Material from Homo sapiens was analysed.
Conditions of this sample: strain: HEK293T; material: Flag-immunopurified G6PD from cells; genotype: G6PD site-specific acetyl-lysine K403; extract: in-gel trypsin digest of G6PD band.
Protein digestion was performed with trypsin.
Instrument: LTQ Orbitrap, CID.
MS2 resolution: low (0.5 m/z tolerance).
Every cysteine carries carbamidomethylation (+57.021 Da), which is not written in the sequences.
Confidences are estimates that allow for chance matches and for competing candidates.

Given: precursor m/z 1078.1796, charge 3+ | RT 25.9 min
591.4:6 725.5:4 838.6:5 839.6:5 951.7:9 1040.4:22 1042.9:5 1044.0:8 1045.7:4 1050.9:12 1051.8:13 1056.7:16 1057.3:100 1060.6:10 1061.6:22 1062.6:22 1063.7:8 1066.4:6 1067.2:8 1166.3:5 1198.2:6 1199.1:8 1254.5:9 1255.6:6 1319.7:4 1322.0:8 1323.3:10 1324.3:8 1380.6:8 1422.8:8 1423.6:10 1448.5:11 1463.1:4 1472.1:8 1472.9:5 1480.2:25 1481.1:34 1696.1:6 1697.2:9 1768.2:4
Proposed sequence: DVMQNHLLQMLCLVAM(+15.99)EKPASTN(+0.98)SDDVR
Probability: 0.35
Could also be: DVMQNHLLQMLCLVAM(+15.99)EKPASTNSDDVR isolated at M+1 (0.30); DVMQNHLLQ(+0.98)MLCLVAM(+15.99)EKPASTNSDDVR (0.15); DVMQNHLLQ(+0.98)M(+15.99)LCLVAMEKPASTNSDDVR (0.05)
Measured neutral mass: 3231.517 Da
Peak labels (first sequence):
591.4 y5
1319.7 y12
1198.2 y21^2+
1254.5 y22^2+ +L
1323.3 y23^2+ +H
1380.6 y24^2+ +N
725.5 b6
838.6 b7 +L
951.7 b8 +L
1696.1 b14
1322.0 b23^2+
1422.8 b25^2+ +SD
1480.2 b26^2+ +D
1045.7 y10-NH3
1061.6 b9-H2O
839.6 b14-H2O^2+
1051.8 a9